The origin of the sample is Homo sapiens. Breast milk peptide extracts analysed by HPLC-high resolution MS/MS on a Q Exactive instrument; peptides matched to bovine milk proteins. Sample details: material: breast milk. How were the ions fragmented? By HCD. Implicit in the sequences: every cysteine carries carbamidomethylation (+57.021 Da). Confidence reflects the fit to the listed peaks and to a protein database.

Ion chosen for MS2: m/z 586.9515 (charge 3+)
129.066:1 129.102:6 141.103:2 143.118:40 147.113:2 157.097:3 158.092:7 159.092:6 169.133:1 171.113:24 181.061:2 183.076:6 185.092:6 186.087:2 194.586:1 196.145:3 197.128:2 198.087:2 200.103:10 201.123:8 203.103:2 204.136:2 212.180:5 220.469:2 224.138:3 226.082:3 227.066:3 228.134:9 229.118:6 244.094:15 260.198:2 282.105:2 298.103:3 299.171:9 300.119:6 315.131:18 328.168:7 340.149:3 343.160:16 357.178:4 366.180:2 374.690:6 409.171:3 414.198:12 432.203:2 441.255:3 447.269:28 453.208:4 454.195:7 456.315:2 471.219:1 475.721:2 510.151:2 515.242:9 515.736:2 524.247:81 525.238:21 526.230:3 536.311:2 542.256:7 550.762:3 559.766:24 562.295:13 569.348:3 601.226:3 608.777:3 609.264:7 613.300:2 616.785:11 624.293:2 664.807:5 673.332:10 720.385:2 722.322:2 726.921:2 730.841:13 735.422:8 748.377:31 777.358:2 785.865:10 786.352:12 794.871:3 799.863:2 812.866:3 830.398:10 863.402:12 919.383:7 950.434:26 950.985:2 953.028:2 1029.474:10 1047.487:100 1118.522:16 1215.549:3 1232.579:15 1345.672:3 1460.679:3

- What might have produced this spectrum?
  VAQDLNAPSDWDSRGK
Chance of being right: 99%

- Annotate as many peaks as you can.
  y1-H2O: 129.102
a2: 143.118
y1: 147.113
int. PS-CO: 157.097
int. NA-CO: 158.092
imm(W): 159.092
b2: 171.113
int. PS: 185.092
int. NA: 186.087
int. AQ: 200.103
int. DL-CO: 201.123
y2: 204.136
y4++: 224.138
int. LN: 228.134
int. DL: 229.118
int. QD: 244.094
b3: 299.171
int. PSD: 300.119
int. AQD: 315.131
int. DLN: 343.160
int. QDL: 357.178
y6-NH3++: 366.180
y6++: 374.690
b4: 414.198
y7++: 432.203
y4: 447.269
int. QDLN: 471.219
y8++: 475.721
y9-H2O++: 515.242
y9-NH3++: 515.736
y9++: 524.247
y10-H2O++: 550.762
y10++: 559.766
y5: 562.295
int. PSDWD: 601.226
y11++: 616.785
b6-NH3: 624.293
y12++: 673.332
y13++: 730.841
y6: 748.377
y14-H2O++: 785.865
y14-NH3++: 786.352
y14++: 794.871
y15++: 830.398
y7: 863.402
y8: 950.434
y9-H2O: 1029.474
y9: 1047.487
y10: 1118.522
y11-NH3: 1215.549
y11: 1232.579
y13: 1460.679